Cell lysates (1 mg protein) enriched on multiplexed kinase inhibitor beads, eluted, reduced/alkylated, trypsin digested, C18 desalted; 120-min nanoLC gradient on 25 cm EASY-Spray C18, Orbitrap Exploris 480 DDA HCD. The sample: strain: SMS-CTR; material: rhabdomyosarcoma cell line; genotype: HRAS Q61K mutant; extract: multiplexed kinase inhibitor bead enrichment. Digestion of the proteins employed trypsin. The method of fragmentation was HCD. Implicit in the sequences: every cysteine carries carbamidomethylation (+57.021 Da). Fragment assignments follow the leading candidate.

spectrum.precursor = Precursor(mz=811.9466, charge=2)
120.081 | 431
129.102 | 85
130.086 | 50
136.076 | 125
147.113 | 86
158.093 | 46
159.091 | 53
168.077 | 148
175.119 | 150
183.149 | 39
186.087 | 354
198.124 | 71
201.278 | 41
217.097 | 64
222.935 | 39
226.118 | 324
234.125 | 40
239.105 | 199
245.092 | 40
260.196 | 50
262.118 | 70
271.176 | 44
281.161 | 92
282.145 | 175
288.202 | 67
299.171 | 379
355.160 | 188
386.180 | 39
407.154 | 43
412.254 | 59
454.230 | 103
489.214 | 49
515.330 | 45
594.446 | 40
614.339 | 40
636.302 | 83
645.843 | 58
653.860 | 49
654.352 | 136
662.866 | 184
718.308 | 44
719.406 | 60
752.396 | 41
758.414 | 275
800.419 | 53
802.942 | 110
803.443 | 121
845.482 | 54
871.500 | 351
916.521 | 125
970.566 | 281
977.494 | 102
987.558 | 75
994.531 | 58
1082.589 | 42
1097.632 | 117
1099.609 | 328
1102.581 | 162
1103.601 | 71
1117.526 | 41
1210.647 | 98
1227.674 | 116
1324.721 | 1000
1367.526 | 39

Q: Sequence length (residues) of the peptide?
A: Length: 14 residues.

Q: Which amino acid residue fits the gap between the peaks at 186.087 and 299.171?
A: The difference is 113.084, which corresponds to leucine or isoleucine (L/I), residue mass 113.084.

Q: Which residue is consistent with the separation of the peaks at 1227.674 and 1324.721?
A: A difference of 97.047 is observed; it matches proline (P), residue mass 97.053.

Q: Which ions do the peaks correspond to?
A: {"y1+ +R": 175.119, "y2+ +L": 288.202, "y4+ +NL": 515.330, "y6+ +NE": 758.414, "y7+ +L": 871.500, "y8+ +V": 970.566, "y9+ +E": 1099.609, "y10+ +Q": 1227.674, "y10++": 614.339, "y11+ +P": 1324.721, "y11++": 662.866, "y12++ +L": 719.406, "b2+ +QG": 186.087, "b3+ +L": 299.171, "b7+": 752.396, "y9-NH3+": 1082.589, "y10-NH3+": 1210.647, "y11-H2O++": 653.860, "y11-NH3++": 654.352, "b2-H2O+": 168.077, "b3-H2O+": 281.161, "b3-NH3+": 282.145, "b6-NH3+": 636.302, "a2+": 158.093, "a3+": 271.176, "p-H2O++": 802.942, "PQ-CO internal": 198.124, "PQ internal": 226.118, "PQE internal": 355.160, "PQEV internal": 454.230, "p-H2O++ isotope": 803.443}

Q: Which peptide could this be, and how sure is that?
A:
- QGLPQEVLNENLLR, probability 99%